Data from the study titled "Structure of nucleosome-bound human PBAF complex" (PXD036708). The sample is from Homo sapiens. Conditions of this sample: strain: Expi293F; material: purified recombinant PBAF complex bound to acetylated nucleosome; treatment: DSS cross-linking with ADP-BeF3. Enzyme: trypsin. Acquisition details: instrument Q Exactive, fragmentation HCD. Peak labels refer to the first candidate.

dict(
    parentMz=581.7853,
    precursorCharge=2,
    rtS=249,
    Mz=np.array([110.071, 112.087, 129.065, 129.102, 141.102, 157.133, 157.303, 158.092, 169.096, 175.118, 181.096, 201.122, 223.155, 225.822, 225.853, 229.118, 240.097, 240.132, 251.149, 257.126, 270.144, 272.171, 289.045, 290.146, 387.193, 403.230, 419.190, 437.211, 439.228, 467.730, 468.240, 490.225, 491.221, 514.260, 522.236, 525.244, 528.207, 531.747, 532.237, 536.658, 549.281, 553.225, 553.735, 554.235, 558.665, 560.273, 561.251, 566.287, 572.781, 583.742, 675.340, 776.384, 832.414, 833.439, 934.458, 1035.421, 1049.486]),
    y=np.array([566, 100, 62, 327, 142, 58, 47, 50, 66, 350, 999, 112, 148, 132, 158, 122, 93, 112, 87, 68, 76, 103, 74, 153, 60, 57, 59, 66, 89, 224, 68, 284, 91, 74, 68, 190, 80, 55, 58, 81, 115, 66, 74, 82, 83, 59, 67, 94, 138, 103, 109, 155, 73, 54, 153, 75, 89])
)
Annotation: {"imm. R-17": 112.09, "y1-17": 158.09, "y1": 175.12, "a2": 201.12, "b2": 229.12, "y2": 290.15, "b4": 387.19, "y3": 419.19, "b8^2": 437.21, "y7^2": 439.23, "y8^2": 467.73, "y4": 490.23, "y9^2": 525.24, "prec-18^2": 572.78, "y5": 675.34, "y6": 776.38, "y8": 934.46, "y9": 1049.49}
Best hit: LDGTTK(+57.02)AEDR
Reliability: very likely, 90%
Elemental formula: C46H79N15O20
Calculated mass: 1161.5626 Da
Error: -5.6 ppm
Share of listed intensity explained: 34%
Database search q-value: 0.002
Protein: SWI/SNF-related matrix-associated actin-dependent regulator of chromatin subfamily A member 4 (SMARCA4, P51532)
Residues: 1126-1135